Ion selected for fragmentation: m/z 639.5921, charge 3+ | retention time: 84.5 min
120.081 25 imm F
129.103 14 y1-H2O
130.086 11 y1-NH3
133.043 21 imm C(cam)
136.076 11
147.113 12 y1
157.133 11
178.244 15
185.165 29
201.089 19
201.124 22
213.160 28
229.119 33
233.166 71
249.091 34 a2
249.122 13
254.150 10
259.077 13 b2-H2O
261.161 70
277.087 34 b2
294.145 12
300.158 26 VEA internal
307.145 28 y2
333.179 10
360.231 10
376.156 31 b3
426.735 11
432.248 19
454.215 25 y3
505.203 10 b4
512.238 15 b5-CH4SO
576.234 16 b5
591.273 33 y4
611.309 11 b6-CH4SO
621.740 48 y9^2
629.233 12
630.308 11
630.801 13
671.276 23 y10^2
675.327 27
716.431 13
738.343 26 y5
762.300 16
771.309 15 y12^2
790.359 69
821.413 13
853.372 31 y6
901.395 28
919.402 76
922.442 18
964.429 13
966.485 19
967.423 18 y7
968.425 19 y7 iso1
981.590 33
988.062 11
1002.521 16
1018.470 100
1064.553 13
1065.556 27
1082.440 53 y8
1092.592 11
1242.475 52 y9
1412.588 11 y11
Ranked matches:
1. M(ox)EVEAVC(cam)N(deam)NDFHFC(cam)K (confidence 0.90)
2. M(ox)EVEAVC(cam)NN(deam)DFHFC(cam)K (confidence 0.05)
Elemental formula: C80H117N21O28S3
Error: +0.3 ppm
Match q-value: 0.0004
Source protein: Vitellogenin-6 (vit-6, P18948)
Position in protein: 1126-1140
Organism: Caenorhabditis elegans
Observed mass: 1915.754 Da

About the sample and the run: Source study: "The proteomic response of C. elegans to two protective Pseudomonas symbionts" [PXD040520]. Sample from Caenorhabditis elegans. Sample conditions: material: whole body; genotype: wild type; treatment: Escherichia coli OP50 (control); time: 12 h post L4 (young adult); medium: peptone-free medium plates. Digestion: trypsin. Instrument used: Orbitrap Fusion Lumos. Fragmentation used: HCD.